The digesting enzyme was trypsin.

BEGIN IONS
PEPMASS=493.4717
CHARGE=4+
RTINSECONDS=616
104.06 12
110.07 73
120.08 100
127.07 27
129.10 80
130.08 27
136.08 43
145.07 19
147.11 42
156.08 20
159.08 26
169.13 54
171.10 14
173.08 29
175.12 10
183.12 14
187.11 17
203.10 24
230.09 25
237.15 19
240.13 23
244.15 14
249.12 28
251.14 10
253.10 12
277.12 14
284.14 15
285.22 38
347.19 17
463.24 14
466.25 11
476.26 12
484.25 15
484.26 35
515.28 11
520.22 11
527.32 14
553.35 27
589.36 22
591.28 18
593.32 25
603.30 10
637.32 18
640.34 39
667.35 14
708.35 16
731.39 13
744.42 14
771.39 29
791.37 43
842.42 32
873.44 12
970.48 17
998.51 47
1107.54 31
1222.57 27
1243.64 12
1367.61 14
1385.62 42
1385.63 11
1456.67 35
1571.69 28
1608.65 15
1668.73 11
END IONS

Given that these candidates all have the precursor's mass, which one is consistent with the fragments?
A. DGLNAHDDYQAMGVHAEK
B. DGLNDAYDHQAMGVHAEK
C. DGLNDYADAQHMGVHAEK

DGLNDAYDHQAMGVHAEK, listed as B. Counting the matched b and y ions gives 7 for A, 11 for B and 8 for C.

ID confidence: confident
Fragment matches:
ion	m/z
y3	347.19
y4	484.25
y6	640.34
y7	771.39
y8	842.42
y9	970.48
y10	1107.54
y11	1222.57
y12	1385.62
y13	1456.67
y14	1571.69
y12-H2O	1367.61
y15-NH3	1668.73
immonium H	110.07
immonium Y	136.08